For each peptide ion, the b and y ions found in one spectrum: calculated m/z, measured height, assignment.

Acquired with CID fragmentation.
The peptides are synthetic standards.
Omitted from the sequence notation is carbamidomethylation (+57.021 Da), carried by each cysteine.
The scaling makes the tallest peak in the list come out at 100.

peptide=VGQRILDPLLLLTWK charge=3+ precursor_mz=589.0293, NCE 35
167.100(1) = y2^2+, 221.132(1) = b4^2+, 274.166(1) = y4^2+, 277.674(1) = b5^2+, 285.156(3) = b3, 333.192(8) = y2, 334.216(7) = b6^2+, 387.250(9) = y6^2+
391.730(33) = b7^2+, 434.240(23) = y3, 440.256(14) = b8^2+, 441.257(7) = b4, 492.318(100) = y8^2+, 496.798(67) = b9^2+, 547.324(47) = y4, 549.832(15) = y9^2+
553.340(95) = b10^2+, 554.341(20) = b5, 606.374(15) = y10^2+, 609.882(45) = b11^2+, 660.408(66) = y5, 662.916(10) = y11^2+, 666.424(24) = b12^2+, 667.425(16) = b6
716.948(15) = b13^2+, 740.966(6) = y12^2+, 773.492(53) = y6, 782.452(49) = b7, 804.995(8) = y13^2+, 833.506(10) = y14^2+, 879.505(3) = b8, 886.576(6) = y7
983.629(18) = y8, 992.589(10) = b9, 1098.656(7) = y9, 1105.673(3) = b10, 1211.740(1) = y10, 1218.757(1) = b11

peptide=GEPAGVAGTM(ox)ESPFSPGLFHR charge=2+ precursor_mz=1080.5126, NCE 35
312.178(1) = y2, 355.161(1) = b4, 412.183(2) = b5, 459.246(4) = y3, 511.251(4) = b6, 572.330(2) = y4, 572.799(2) = y10^2+, 582.288(4) = b7
629.352(3) = y5, 637.320(2) = y11^2+, 639.310(4) = b8, 726.405(41) = y6, 740.357(2) = b9, 761.361(1) = y13^2+, 789.872(3) = y14^2+, 813.437(15) = y7
825.391(8) = y15^2+, 874.925(3) = y16^2+, 887.393(3) = b10, 903.436(8) = y17^2+, 960.505(4) = y8, 987.481(100) = y19^2+, 993.457(2) = b20^2+, 1016.435(14) = b11
1052.002(5) = y20^2+, 1057.558(47) = y9, 1103.467(7) = b12, 1144.590(20) = y10, 1200.520(1) = b13, 1273.632(15) = y11, 1347.589(8) = b14, 1420.668(7) = y12
1434.621(12) = b15, 1521.715(4) = y13, 1531.673(1) = b16, 1578.737(17) = y14, 1588.695(2) = b17, 1649.774(16) = y15, 1701.779(3) = b18, 1748.842(1) = y16
1805.864(2) = y17, 1848.847(2) = b19, 1876.901(1) = y18, 1973.954(1) = y19, 1985.906(6) = b20

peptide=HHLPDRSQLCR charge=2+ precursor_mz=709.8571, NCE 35
275.125(70) = b2, 300.648(1) = b5^2+, 332.166(1) = y5^2+, 335.150(6) = y2, 388.209(37) = b3, 410.216(8) = y6^2+, 448.234(5) = y3, 485.262(2) = b4
486.244(2) = b8^2+, 516.256(10) = y8^2+, 542.786(4) = b9^2+, 572.798(22) = y9^2+, 576.292(15) = y4, 600.289(76) = b5, 622.801(13) = b10^2+, 641.328(58) = y10^2+
663.324(57) = y5, 756.390(9) = b6, 819.425(100) = y6, 843.422(3) = b7, 934.452(2) = y7, 971.481(45) = b8, 1031.505(20) = y8, 1084.565(30) = b9
1144.589(9) = y9, 1244.595(9) = b10, 1281.648(1) = y10

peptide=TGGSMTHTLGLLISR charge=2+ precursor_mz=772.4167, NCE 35
262.151(9) = y2, 303.130(3) = b4, 375.235(13) = y3, 386.258(2) = y7^2+, 387.166(1) = b8^2+, 434.170(4) = b5, 443.708(2) = b9^2+, 472.219(4) = b10^2+
488.319(29) = y4, 505.311(8) = y9^2+, 528.761(1) = b11^2+, 535.218(5) = b6, 555.835(9) = y10^2+, 601.403(20) = y5, 621.355(10) = y11^2+, 658.425(87) = y6
664.871(19) = y12^2+, 672.277(29) = b7, 685.361(4) = b14^2+, 693.382(26) = y13^2+, 721.893(19) = y14^2+, 872.556(94) = y8, 886.409(29) = b9, 943.430(10) = b10
1009.615(100) = y9, 1056.514(21) = b11, 1110.663(55) = y10, 1169.598(19) = b12, 1241.703(8) = y11, 1282.682(16) = b13, 1328.735(1) = y12, 1369.714(8) = b14
1385.757(1) = y13

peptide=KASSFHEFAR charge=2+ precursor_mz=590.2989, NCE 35
175.119(3) = y1, 200.139(5) = b2, 246.156(4) = y2, 261.140(1) = b5^2+, 287.171(4) = b3, 330.167(6) = y5^2+, 374.203(2) = b4, 393.224(26) = y3
394.190(5) = b7^2+, 403.701(6) = y6^2+, 447.217(6) = y7^2+, 467.725(1) = b8^2+, 490.733(63) = y8^2+, 503.243(7) = b9^2+, 521.272(9) = b5, 522.267(25) = y4
526.251(100) = y9^2+, 658.331(9) = b6, 659.326(52) = y5, 787.373(14) = b7, 806.394(23) = y6, 893.426(23) = y7, 934.442(3) = b8, 980.458(54) = y8
1005.479(10) = b9, 1051.496(45) = y9

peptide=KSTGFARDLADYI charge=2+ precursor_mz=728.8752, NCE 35
216.134(1) = b2, 295.165(5) = y2, 317.182(1) = b3, 374.203(1) = b4, 374.709(1) = b7^2+, 410.192(2) = y3, 432.222(2) = b8^2+, 433.224(1) = y7^2+
481.229(2) = y4, 488.764(2) = b9^2+, 521.272(2) = b5, 524.283(13) = b10^2+, 542.277(1) = y9^2+, 570.788(3) = y10^2+, 581.796(100) = b11^2+, 592.309(2) = b6
594.313(4) = y5, 621.312(1) = y11^2+, 663.328(53) = b12^2+, 709.340(2) = y6, 748.410(3) = b7, 863.437(17) = b8, 865.441(4) = y7, 936.479(7) = y8
976.521(7) = b9, 1047.558(8) = b10, 1083.547(3) = y9, 1140.568(7) = y10, 1162.585(12) = b11, 1241.616(10) = y11, 1325.648(1) = b12, 1328.648(19) = y12

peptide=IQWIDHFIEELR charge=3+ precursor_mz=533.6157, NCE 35
175.119(1) = y1, 209.126(1) = y3^2+, 242.150(15) = b2, 288.203(5) = y2, 330.190(1) = y5^2+, 397.203(1) = b6^2+, 403.724(1) = y6^2+, 417.246(1) = y3
428.229(3) = b3, 470.737(2) = b7^2+, 472.253(2) = y7^2+, 527.279(1) = b8^2+, 529.767(1) = y8^2+, 541.313(1) = b4, 546.288(5) = y4, 586.309(12) = y9^2+
591.801(1) = b9^2+, 656.322(2) = b10^2+, 656.340(2) = b5, 659.372(4) = y5, 679.349(100) = y10^2+, 712.864(1) = b11^2+, 743.378(10) = y11^2+, 793.399(1) = b6
806.441(2) = y6, 940.468(1) = b7, 943.500(1) = y7, 1053.552(1) = b8, 1058.526(1) = y8, 1171.611(1) = y9, 1182.594(1) = b9, 1311.637(1) = b10

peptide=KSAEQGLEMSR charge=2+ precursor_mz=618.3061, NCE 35
175.119(1) = y1, 216.134(4) = b2, 262.151(6) = y2, 287.171(2) = b3, 301.151(1) = b6^2+, 318.163(1) = y5^2+, 393.191(31) = y3, 416.214(11) = b4
422.214(1) = b8^2+, 475.224(1) = y8^2+, 487.734(2) = b9^2+, 510.743(2) = y9^2+, 522.234(27) = y4, 531.250(2) = b10^2+, 544.273(7) = b5, 554.259(6) = y10^2+
601.294(15) = b6, 635.318(10) = y5, 692.340(56) = y6, 714.378(9) = b7, 820.398(52) = y7, 843.421(16) = b8, 949.441(26) = y8, 974.461(6) = b9
1020.478(40) = y9, 1061.493(6) = b10, 1107.510(100) = y10

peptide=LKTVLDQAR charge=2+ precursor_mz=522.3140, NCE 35
221.655(1) = b4^2+, 301.666(1) = y5^2+, 335.710(1) = b6^2+, 374.215(28) = y3, 399.740(1) = b7^2+, 401.725(1) = y7^2+, 435.258(1) = b8^2+, 442.302(11) = b4
465.772(1) = y8^2+, 489.242(26) = y4, 555.386(9) = b5, 602.326(41) = y5, 670.413(16) = b6, 701.394(58) = y6, 798.472(1) = b7, 802.442(100) = y7
869.509(3) = b8, 930.537(1) = y8

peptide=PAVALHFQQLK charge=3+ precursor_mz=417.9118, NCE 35
147.113(4) = y1, 169.097(15) = b2, 258.661(1) = y4^2+, 260.197(3) = y2, 268.166(5) = b3, 295.176(27) = b6^2+, 332.195(5) = y5^2+, 339.203(7) = b4
368.711(6) = b7^2+, 388.255(2) = y3, 400.724(11) = y6^2+, 432.740(2) = b8^2+, 452.287(11) = b5, 457.266(10) = y7^2+, 492.785(29) = y8^2+, 496.769(18) = b9^2+
516.314(7) = y4, 542.319(84) = y9^2+, 553.311(3) = b10^2+, 577.838(100) = y10^2+, 589.346(6) = b6, 663.382(29) = y5, 736.414(1) = b7, 800.441(5) = y6
864.473(2) = b8, 913.525(2) = y7, 984.562(1) = y8, 992.531(2) = b9

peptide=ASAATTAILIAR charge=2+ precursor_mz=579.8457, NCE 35
175.119(7) = y1, 230.114(7) = b3, 246.156(46) = y2, 301.151(18) = b4, 359.240(100) = y3, 379.250(1) = y7^2+, 402.198(20) = b5, 429.774(1) = y8^2+
465.293(2) = y9^2+, 472.324(77) = y4, 500.811(13) = y10^2+, 503.246(20) = b6, 544.327(3) = y11^2+, 574.283(1) = b7, 585.408(49) = y5, 656.445(66) = y6
687.367(33) = b8, 757.493(66) = y7, 800.451(60) = b9, 858.541(75) = y8, 913.535(42) = b10, 929.578(17) = y9, 984.572(12) = b11, 1000.615(12) = y10
1087.647(1) = y11

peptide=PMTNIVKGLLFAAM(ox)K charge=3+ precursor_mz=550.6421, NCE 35
183.096(1) = y3^2+, 218.615(1) = y4^2+, 229.101(8) = b2, 292.149(2) = y5^2+, 294.148(2) = y2, 330.148(4) = b3, 348.691(2) = y6^2+, 365.185(5) = y3
392.723(1) = b7^2+, 405.233(1) = y7^2+, 421.234(4) = b8^2+, 433.744(1) = y8^2+, 436.222(12) = y4, 444.191(4) = b4, 477.776(4) = b9^2+, 497.791(14) = y9^2+
534.318(4) = b10^2+, 547.326(1) = y10^2+, 557.275(10) = b5, 583.291(31) = y5, 603.868(5) = y11^2+, 607.852(2) = b11^2+, 643.370(2) = b12^2+, 656.344(20) = b6
660.889(11) = y12^2+, 678.889(2) = b13^2+, 696.375(20) = y6, 711.413(100) = y13^2+, 752.407(2) = b14^2+, 776.933(32) = y14^2+, 784.439(4) = b7, 809.459(3) = y7
841.460(2) = b8, 866.480(20) = y8, 954.544(3) = b9, 994.575(5) = y9, 1067.628(2) = b10, 1093.644(1) = y10, 1206.728(1) = y11, 1214.697(1) = b11
1285.734(1) = b12, 1320.771(1) = y12, 1356.771(1) = b13

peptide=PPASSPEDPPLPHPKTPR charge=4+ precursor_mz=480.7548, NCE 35
167.776(1) = y4^3+, 175.119(1) = y1, 187.113(1) = y3^2+, 195.113(1) = b2, 200.127(1) = y5^3+, 245.814(1) = y6^3+, 251.161(1) = y4^2+, 266.150(1) = b3
272.172(1) = y2, 278.164(1) = y7^3+, 299.687(1) = y5^2+, 348.210(1) = y9^3+, 353.182(1) = b4, 368.217(1) = y6^2+, 373.219(1) = y3, 380.561(100) = y10^3+
416.743(3) = y7^2+, 418.903(27) = y11^3+, 440.214(19) = b5, 473.285(1) = y8^2+, 494.268(3) = y13^3+, 516.600(1) = b15^3+, 521.811(35) = y9^2+, 523.279(4) = y14^3+
537.267(1) = b6, 550.282(1) = b16^3+, 570.338(49) = y10^2+, 582.633(1) = b17^3+, 598.367(4) = y5, 608.320(2) = y17^3+, 627.851(17) = y11^2+, 661.822(1) = b13^2+
666.309(8) = b7, 692.373(2) = y12^2+, 710.349(1) = b14^2+, 735.426(1) = y6, 774.396(1) = b15^2+, 781.336(24) = b8, 784.415(1) = y14^2+, 827.931(1) = y15^2+
832.479(1) = y7, 863.450(1) = y16^2+, 873.446(1) = b17^2+, 878.389(1) = b9, 911.976(1) = y17^2+, 945.563(1) = y8

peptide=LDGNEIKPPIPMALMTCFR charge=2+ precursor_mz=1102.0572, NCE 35
322.187(1) = y2, 400.183(1) = b4, 482.218(1) = y3, 529.225(2) = b5, 539.301(1) = b10^2+, 563.764(1) = y9^2+, 583.266(1) = y4, 620.306(1) = y10^2+
642.309(4) = b6, 653.347(1) = b12^2+, 688.866(1) = b13^2+, 714.306(1) = y5, 717.359(6) = y12^2+, 745.408(1) = b14^2+, 770.404(3) = b7, 781.406(4) = y13^2+
827.390(1) = y6, 837.948(2) = y14^2+, 861.452(1) = b16^2+, 867.457(1) = b8, 898.427(1) = y7, 902.470(1) = y15^2+, 941.467(1) = b17^2+, 959.491(1) = y16^2+
964.510(1) = b9, 988.002(22) = y17^2+, 1029.468(1) = y8, 1045.515(1) = y18^2+, 1077.594(4) = b10, 1126.521(12) = y9, 1174.647(1) = b11, 1239.605(1) = y10
1305.687(1) = b12, 1336.657(4) = y11, 1376.724(1) = b13, 1433.710(100) = y12, 1489.808(1) = b14, 1561.805(8) = y13, 1620.849(1) = b15, 1674.889(1) = y14
1721.896(1) = b16, 1803.932(1) = y15, 1881.927(1) = b17, 1917.975(1) = y16